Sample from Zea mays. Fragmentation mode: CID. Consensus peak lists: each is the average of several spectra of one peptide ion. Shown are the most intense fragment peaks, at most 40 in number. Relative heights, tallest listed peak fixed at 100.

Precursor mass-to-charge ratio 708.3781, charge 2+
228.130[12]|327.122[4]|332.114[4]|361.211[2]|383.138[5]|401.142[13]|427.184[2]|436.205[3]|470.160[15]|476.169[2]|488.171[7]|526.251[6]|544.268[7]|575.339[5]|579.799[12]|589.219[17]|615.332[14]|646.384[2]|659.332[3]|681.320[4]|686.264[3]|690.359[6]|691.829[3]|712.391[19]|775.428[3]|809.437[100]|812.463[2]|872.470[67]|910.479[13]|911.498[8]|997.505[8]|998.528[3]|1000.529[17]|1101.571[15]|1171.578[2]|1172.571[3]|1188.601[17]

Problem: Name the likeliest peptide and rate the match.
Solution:
#1 VQSTQPEALTVSR - almost certain, 99%

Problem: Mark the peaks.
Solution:
- 228.130: b2
- 361.211: y3
- 526.251: b5-H2O
- 544.268: b5
- 575.339: y5
- 646.384: y6
- 775.428: y7
- 872.470: y8
- 1000.529: y9
- 1101.571: y10
- 1171.578: y11-NH3
- 1172.571: y11-NH3 isotope
- 1188.601: y11

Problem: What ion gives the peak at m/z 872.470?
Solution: m/z 872.470 is assigned as y8, that is, the last 8 residues (PEALTVSR), charge 1+.